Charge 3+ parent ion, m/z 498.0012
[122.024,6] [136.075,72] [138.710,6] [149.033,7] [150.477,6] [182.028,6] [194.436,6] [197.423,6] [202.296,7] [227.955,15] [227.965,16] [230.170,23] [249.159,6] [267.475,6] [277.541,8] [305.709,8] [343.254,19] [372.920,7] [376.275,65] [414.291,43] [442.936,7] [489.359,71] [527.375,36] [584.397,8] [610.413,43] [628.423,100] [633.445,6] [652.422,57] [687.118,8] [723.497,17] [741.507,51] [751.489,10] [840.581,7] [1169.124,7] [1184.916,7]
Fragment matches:
ion	m/z
imm. Y	136.075
intact tag	230.170
b1	343.254
y1	376.275
b2	414.291
y2	489.359
b3	527.375
b4-H2O	610.413
b4	628.423
y3	652.422
b5-H2O	723.497
b5	741.507
y4	751.489
b6	840.581
Peptide matches: {"(tmt)-LAITLVYLK(tmt)": 0.99}
PTMs: a TMT 6/10/11-plex tag on the N-terminus and a TMT 6/10/11-plex tag on K9
Formula: C67[13C]8H128N12[15N]2O16
Monoisotopic mass: 1490.9842 Da
Backbone bonds with an ion: 8 of 8
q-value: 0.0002
Neutral mass: 1490.982 Da
Order not shown by the fragments: none

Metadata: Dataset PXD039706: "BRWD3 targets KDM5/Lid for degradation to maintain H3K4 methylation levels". Source species: Drosophila melanogaster. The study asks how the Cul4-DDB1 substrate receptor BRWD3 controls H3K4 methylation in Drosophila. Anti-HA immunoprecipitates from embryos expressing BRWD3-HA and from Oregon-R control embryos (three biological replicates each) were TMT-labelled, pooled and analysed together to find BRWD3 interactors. Digestion enzyme: trypsin. Setup: Orbitrap Fusion, HCD.